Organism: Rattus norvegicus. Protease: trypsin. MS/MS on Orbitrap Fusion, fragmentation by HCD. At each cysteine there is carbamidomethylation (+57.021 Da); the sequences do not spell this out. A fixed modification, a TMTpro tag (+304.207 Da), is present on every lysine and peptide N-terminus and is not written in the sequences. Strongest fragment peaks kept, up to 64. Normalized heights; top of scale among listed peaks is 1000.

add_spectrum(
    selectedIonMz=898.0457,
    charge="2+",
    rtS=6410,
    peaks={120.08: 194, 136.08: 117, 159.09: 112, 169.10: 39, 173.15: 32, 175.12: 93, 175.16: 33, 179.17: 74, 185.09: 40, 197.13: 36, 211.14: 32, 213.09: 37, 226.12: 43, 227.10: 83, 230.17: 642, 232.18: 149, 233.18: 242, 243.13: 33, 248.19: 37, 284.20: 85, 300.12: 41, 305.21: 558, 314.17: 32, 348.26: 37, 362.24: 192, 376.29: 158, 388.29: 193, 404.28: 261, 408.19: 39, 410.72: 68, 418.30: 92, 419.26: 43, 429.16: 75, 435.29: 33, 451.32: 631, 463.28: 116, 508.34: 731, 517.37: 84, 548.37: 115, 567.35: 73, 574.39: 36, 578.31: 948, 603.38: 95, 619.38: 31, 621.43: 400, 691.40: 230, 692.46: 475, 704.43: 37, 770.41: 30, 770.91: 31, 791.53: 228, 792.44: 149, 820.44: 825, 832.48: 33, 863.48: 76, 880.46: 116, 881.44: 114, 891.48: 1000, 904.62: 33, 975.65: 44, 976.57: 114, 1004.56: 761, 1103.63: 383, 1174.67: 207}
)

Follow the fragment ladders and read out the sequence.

The neutral mass of the precursor (m/z 898.0457, 2+) is 1794.077 Da.

y ions in order from the C-terminus, measured from water plus a proton (19.018):
y1 451.32: +432.30 = K(+304.21)
y2 508.34: +57.02 = G
y3 621.43: +113.09 = L/I
y4 692.46: +71.03 = A
y5 791.53: +99.07 = V
y6 904.62: +113.09 = L/I
y7 975.65: +71.03 = A
From the end of the y ladder to the whole peptide (MH+): 819.43 = a gap, not read here

Series: b; read from: N-terminus; start: a proton (1.007):
b1 362.24: +361.23 = G with the terminal +304.21
b2 463.28: +101.04 = T
b3 578.31: +115.03 = D
b4 691.40: +113.09 = L/I
b5 820.44: +129.04 = E
b6 891.48: +71.04 = A
b7 1004.56: +113.08 = L/I
b8 1103.63: +99.07 = V
b9 1174.67: +71.04 = A
Step from the last b ion to MH+ less water: 602.40 = a gap, not read here

Peptide match GTDLEALVAIGK; calc. mass 1794.075 Da. The masses do not tell L from I, so that choice is not read from the ladders.

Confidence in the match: 99%
Matched peaks: 243.13 [int(LE)]; 284.20 [int(ALV)]; 305.21 [tag ion]; 314.17 [int(LEA)]; 362.24 [b1]; 435.29 [a2]; 451.32 [y1]; 463.28 [b2]; 508.34 [y2]; 578.31 [b3]; 621.43 [y3]; 691.40 [b4]; 692.46 [y4]; 791.53 [y5]; 792.44 [a5]; 820.44 [b5]; 863.48 [a6]; 891.48 [b6]; 904.62 [y6]; 975.65 [y7]; 976.57 [a7]; 1004.56 [b7]; 1103.63 [b8]; 1174.67 [b9]